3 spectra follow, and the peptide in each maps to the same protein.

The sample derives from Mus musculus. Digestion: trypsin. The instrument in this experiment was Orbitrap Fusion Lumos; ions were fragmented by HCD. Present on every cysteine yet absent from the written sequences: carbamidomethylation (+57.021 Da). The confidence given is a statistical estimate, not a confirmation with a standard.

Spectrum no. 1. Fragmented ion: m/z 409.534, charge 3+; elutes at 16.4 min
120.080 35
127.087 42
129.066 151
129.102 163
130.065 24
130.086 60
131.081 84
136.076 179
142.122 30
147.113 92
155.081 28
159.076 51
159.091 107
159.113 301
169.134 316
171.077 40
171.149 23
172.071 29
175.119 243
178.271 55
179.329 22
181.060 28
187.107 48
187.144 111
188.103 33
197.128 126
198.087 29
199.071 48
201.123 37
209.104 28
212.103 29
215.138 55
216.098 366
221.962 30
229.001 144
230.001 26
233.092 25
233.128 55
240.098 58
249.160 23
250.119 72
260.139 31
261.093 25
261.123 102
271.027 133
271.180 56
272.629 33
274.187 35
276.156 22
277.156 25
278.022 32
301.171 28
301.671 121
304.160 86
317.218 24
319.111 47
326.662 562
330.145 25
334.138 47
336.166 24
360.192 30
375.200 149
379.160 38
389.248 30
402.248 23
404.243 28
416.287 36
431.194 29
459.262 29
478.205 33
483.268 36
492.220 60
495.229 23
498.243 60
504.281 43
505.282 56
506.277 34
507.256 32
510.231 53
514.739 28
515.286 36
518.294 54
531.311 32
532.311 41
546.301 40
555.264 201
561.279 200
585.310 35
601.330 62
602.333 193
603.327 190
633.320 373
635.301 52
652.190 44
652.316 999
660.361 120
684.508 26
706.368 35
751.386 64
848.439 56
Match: TNYPVPGGHER (secure, 99%)
Interpreted peaks: y6 (652.316) | y6^2+ (326.662) | b2 (216.098) | y1 (175.119) | y5 (555.264) | immonium Y (136.076) | y2 (304.160) | y7 (751.386) | y4 (498.243) | y8 (848.439) | b2-NH3 (199.071) | b3 (379.160) | a2 (188.103) | internal-PGGHE (478.205) | internal-YPV (360.192) | b2-H2O (198.087) | internal-PGG (212.103)

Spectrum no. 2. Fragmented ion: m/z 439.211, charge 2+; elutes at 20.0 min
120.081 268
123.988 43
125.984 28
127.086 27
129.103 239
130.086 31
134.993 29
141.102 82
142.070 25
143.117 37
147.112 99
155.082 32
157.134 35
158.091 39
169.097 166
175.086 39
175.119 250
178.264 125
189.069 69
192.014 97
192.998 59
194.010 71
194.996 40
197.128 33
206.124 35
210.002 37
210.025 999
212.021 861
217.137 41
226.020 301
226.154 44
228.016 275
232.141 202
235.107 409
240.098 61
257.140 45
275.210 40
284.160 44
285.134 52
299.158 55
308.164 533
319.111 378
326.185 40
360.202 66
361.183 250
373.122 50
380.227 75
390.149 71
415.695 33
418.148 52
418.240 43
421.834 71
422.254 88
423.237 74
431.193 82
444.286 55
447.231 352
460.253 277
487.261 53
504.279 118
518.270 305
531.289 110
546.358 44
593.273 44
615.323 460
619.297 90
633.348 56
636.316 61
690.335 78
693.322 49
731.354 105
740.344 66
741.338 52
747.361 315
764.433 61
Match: DFPASGAGR (secure, 99%)
Interpreted peaks: y7^2+ (308.164) | y7 (615.323) | a2 (235.107) | y5 (447.231) | y6 (518.270) | immonium F (120.081) | y1 (175.119) | y2 (232.141) | b4 (431.193) | y4 (360.202) | y7-H2O^2+ (299.158) | y1-NH3 (158.091)

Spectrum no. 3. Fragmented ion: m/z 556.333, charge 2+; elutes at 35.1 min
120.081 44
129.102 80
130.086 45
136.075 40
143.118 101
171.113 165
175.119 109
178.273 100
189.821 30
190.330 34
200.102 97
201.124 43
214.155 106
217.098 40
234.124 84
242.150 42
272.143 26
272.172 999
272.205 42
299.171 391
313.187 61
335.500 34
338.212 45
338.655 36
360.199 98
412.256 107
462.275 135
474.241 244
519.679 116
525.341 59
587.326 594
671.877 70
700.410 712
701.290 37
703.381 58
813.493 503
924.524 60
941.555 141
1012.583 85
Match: VAQILLNGQR (secure, 99%)
Interpreted peaks: y6 (700.410) | y5 (587.326) | y7 (813.493) | b3 (299.171) | y4 (474.241) | b2 (171.113) | y8 (941.555) | y1 (175.119) | b4 (412.256) | internal-QI-CO (214.155) | a2 (143.118) | y3 (360.199) | internal-AQ (200.102) | y9 (1012.583) | internal-AQI (313.187) | y8-NH3 (924.524) | b5 (525.341) | internal-QI (242.150)

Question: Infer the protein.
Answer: Nuclear protein 2 (Nupr2, Q497P3).

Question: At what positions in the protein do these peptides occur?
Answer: DFPASGAGR (44-52), TNYPVPGGHER (65-75), VAQILLNGQR (77-86).

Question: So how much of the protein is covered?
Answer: Sequence coverage is 29% (30 of 102 residues).